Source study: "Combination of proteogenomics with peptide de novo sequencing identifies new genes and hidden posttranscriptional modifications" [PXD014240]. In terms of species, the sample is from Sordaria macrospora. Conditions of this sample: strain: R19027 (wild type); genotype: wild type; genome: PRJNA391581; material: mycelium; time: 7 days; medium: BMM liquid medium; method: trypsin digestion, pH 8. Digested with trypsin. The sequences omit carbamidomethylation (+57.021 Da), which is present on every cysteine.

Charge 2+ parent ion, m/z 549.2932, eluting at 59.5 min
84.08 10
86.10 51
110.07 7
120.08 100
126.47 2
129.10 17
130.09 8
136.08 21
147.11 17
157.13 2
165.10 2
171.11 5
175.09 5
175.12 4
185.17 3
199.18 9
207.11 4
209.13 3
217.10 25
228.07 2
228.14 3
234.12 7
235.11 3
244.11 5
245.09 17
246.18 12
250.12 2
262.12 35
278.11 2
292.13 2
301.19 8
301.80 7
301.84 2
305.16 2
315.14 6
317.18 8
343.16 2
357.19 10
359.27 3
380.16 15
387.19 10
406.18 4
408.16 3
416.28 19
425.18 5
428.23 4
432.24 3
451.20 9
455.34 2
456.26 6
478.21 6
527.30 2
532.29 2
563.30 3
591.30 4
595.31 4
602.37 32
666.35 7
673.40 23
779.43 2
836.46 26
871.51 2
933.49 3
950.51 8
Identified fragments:
- 147.11: y1
- 246.18: y2
- 359.27: y3
- 416.28: y4
- 602.37: y5
- 673.40: y6
- 836.46: y7
- 950.51: y8
- 262.12: b2
- 425.18: b3
- 129.10: y1-H2O
- 130.09: y1-NH3
- 933.49: y8-NH3
- 244.11: b2-H2O
- 245.09: b2-NH3
- 408.16: b3-NH3
- 478.21: b4-H2O
- 234.12: a2
- 171.11: int GL
- 207.11: int YA-CO
- 235.11: int YA
- 250.12: int NY-CO
- 278.11: int NY
- 315.14: int AWG
- 357.19: int WGL
- 428.23: int AWGL
- 84.08: immonium K-NH3
- 86.10: immonium L/I
- 120.08: immonium F
- 136.08: immonium Y
First choice: FNYAWGLVK
Conf.: 99%
Precursor error: +1.2 ppm
Intensity explained: 73%
Cleavages seen: 8 of 8
Protein: Mitochondrial fission 1 protein (SMACR_01677, A0A8S8ZYL6)
Residues: 39-47
Organism: Sordaria macrospora
Residues the ladder does not order: none
Likely interfering peptide: IVNEPTAAAIAYGLDK [z=3] - y4 432.24, y5 595.31, y6 666.35, y7 779.43